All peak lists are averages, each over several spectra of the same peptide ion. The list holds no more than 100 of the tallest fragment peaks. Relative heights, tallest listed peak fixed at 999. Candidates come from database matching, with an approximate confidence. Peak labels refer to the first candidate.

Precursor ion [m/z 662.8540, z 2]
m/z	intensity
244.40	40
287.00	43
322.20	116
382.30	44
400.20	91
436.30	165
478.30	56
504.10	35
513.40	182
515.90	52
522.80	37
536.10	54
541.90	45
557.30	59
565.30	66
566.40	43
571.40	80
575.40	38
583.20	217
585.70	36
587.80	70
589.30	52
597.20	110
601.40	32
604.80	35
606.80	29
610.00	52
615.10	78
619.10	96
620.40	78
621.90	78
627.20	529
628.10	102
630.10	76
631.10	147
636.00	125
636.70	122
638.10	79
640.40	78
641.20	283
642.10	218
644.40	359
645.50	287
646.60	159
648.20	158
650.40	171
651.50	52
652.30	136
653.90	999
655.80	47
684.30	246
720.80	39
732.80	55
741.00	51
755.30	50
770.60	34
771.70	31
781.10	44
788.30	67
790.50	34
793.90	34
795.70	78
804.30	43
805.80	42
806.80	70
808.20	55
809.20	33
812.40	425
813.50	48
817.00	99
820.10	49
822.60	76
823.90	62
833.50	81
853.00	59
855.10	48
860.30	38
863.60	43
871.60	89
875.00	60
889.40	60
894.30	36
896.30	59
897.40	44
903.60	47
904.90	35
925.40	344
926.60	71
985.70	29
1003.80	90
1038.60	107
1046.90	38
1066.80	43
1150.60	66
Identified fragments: b3 at 287.00; y2 at 322.20; b4-H2O at 382.30; b4 at 400.20; y3 at 436.30; b5 at 513.40; y4-H2O at 565.30; y4 at 583.20; y10++ at 627.20; b6 at 641.20; p-H2O++ at 653.90; y5 at 684.30; y6 at 812.40; y6 M+1 at 813.50; b8-H2O at 871.60; b8 at 889.40; y7 at 925.40; y7 M+1 at 926.60; y8 at 1038.60; b10 at 1150.60
Top candidate: ASQILQTFNFR - confident
Mods: none | Elemental formula: C60H93N17O17 | Monoisotopic mass: 1323.6935 Da | Intensity explained: 44% | Cleavages seen: 9 of 10 | Taxon: Schizosaccharomyces pombe | Order not shown by the fragments: S2-Q3

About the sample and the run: Taxon: Schizosaccharomyces pombe. Precursors were fragmented using CID. MS2 resolution: low (0.5 m/z tolerance).